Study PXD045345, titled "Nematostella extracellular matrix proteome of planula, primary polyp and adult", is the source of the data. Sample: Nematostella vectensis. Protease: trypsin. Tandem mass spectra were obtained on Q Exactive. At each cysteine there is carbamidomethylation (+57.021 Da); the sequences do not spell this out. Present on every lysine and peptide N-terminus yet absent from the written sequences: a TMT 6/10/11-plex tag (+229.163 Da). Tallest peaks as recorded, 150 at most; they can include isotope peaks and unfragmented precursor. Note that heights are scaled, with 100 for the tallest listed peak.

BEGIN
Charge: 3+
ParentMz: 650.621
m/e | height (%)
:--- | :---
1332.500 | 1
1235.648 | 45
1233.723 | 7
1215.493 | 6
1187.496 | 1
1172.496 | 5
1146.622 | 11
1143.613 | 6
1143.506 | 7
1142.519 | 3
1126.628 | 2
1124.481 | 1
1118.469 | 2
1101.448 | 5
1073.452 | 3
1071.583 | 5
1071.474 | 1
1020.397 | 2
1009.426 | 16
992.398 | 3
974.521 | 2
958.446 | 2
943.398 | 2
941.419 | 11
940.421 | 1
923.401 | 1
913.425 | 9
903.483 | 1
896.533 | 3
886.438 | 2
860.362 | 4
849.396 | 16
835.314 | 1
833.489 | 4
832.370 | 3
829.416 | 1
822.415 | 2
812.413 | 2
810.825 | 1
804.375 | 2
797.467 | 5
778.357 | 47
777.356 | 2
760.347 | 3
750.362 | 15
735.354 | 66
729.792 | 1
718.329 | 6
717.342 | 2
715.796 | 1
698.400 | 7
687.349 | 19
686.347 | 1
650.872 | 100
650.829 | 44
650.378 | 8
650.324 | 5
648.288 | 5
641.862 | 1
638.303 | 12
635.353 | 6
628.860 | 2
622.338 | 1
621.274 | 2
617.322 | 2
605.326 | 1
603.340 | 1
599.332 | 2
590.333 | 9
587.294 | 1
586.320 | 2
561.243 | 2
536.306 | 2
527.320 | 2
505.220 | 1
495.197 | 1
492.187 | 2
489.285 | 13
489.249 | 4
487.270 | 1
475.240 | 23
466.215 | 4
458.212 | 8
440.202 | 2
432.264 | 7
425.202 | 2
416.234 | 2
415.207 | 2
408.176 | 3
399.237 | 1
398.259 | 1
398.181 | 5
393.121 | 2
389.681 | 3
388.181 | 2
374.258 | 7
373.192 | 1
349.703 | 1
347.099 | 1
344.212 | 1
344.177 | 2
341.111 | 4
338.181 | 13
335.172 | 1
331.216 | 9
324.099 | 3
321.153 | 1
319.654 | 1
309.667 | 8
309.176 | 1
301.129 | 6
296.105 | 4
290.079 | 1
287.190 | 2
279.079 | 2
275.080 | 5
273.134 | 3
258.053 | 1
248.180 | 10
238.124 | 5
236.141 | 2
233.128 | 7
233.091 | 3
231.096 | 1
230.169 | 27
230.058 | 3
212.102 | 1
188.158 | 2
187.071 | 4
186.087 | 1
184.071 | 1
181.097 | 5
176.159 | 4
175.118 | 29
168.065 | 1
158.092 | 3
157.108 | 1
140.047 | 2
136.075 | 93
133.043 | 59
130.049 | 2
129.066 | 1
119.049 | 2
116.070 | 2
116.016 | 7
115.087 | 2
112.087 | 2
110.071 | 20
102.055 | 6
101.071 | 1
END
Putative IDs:
  TTGECYCNPYHYR, probability 0.99
Modified residues: only the fixed ones
Formula: C81[13C]4H121N22[15N]O26S2
Cleavages seen: 11 of 12
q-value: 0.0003
Protein: Uncharacterized protein (NEMVEDRAFT_v1g84228, A7RKF4)
Position in protein: 1756-1768
Order taken from the database: E4-C5
Peak assignments: 102.055 -> immonium E, 110.071 -> immonium H, 112.087 -> immonium R-NH3, 133.043 -> immonium C(cam), 136.075 -> immonium Y, 157.108 -> y1-H2O, 158.092 -> y1-NH3, 175.118 -> y1, 187.071 -> internal GE, 212.102 -> internal NP, 230.169 -> intact tag, 238.124 -> y3++, 273.134 -> internal YH-CO, 275.080 -> internal CN, 290.079 -> internal EC, 296.105 -> internal CY-CO, 301.129 -> internal YH, 319.654 -> y4++, 321.153 -> y2-NH3, 324.099 -> internal CY, 331.216 -> b1, 338.181 -> y2, 347.099 -> internal GEC, 398.181 -> internal PYH, 425.202 -> y6++, 432.264 -> b2, 458.212 -> y3-NH3, 475.240 -> y3, 489.285 -> b3, 505.220 -> y7++, 561.243 -> internal PYHY, 621.274 -> y4-NH3, 638.303 -> y4, 718.329 -> y5-NH3, 735.354 -> y5, 750.362 -> a5, 760.347 -> b5-H2O, 778.357 -> b5, 832.370 -> y6-NH3, 849.396 -> y6, 913.425 -> a6, 923.401 -> b6-H2O, 941.419 -> b6, 992.398 -> y7-NH3, 1009.426 -> y7, 1073.452 -> a7, 1101.448 -> b7, 1172.496 -> y8, 1187.496 -> a8, 1215.493 -> b8